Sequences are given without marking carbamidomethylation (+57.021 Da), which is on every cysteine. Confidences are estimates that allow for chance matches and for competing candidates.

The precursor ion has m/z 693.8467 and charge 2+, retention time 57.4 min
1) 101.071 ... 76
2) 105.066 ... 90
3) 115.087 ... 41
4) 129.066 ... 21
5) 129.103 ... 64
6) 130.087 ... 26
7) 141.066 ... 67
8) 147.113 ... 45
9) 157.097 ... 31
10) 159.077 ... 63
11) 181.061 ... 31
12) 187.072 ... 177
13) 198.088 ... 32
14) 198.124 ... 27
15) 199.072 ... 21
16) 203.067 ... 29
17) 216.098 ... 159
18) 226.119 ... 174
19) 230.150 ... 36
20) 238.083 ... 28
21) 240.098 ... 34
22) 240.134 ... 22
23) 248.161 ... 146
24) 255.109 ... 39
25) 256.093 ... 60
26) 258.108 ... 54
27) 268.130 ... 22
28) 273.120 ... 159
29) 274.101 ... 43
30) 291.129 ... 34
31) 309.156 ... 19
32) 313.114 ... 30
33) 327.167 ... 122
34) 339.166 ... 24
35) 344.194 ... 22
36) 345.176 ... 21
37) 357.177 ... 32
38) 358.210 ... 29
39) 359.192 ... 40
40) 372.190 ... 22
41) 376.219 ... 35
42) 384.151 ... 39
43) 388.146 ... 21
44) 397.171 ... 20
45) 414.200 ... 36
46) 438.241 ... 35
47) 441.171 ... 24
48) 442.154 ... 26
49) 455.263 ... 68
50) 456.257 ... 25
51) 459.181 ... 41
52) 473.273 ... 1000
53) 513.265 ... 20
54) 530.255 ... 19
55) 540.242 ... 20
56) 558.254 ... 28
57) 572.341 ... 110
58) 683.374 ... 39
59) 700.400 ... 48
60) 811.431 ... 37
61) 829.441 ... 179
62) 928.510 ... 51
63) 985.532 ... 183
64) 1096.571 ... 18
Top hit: ADSQGVEQVPQTK, 99%
Precursor error: +0.1 ppm
Explained intensity: 87%
Backbone bonds with an ion: 11 of 12
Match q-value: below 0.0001
Source protein: Fimbrial protein (L490_5450, A0ABR4RJ38)
Residues: 98-110
Species: Bordetella bronchiseptica
Measured neutral mass: 1385.679 Da
Fragment matches: {"y4": 473.273, "y9": 985.532, "y7": 829.441, "b2": 187.072, "int(PQ)": 226.119, "int(SQG)": 273.120, "int(SQ)": 216.098, "y2": 248.161, "int(PQT)": 327.167, "y5": 572.341, "Imm-Q": 101.071, "y4-H2O": 455.263, "y1-H2O": 129.103, "a2": 159.077, "b3-H2O": 256.093, "int(EQ)": 258.108, "y8": 928.510, "y6": 700.400, "y1": 147.113, "b3": 274.101, "b5": 459.181, "y3-NH3": 359.192, "int(SQG-H2O)": 255.109, "b4-H2O": 384.151, "y6-NH3": 683.374, "y7-H2O": 811.431, "int(QGVE)": 414.200, "y2-H2O": 230.150, "y3": 376.219, "int(EQ-H2O)": 240.098, "int(VEQ)": 357.177, "int(SQ-H2O)": 198.088, "int(GV)": 157.097, "int(DS)": 203.067, "y3-H2O": 358.210, "b6": 558.254, "int(PQ-CO)": 198.124, "y1-NH3": 130.087, "b5-NH3": 442.154, "b5-H2O": 441.171, "int(VEQ-H2O)": 339.166, "int(SQGV)": 372.190, "int(DSQG)": 388.146, "b6-H2O": 540.242, "int(PQT-H2O)": 309.156, "a6": 530.255, "y10-NH3": 1096.571}

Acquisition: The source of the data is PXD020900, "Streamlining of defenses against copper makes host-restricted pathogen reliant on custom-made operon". The sample was taken from Bordetella bronchiseptica. Conditions of this sample: material: cells; medium: Stainer-Scholte medium. The enzyme used for digestion was trypsin. Measurements were performed with Q Exactive as the instrument.